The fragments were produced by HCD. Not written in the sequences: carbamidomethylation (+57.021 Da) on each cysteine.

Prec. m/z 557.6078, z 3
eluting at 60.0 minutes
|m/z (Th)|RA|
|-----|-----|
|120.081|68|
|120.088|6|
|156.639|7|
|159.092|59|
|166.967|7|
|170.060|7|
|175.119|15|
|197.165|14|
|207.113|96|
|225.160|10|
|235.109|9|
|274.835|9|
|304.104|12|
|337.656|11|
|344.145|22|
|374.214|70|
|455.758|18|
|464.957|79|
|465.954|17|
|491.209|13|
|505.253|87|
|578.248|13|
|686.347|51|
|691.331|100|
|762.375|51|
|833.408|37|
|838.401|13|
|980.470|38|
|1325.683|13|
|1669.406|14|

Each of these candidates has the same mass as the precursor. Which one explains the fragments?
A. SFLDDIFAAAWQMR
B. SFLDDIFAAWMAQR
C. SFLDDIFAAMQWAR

B. Matches among the b and y ions: 8 for A, 10 for B and 8 for C.

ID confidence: 0.99
Marked peaks:
120.081 imm(F)
159.092 imm(W)
175.119 y1
207.113 a2
235.109 b2
337.656 y5-NH3++
344.145 int LDD
374.214 y3
505.253 y4
578.248 b5
691.331 b6
762.375 y6
833.408 y7
838.401 b7
980.470 b9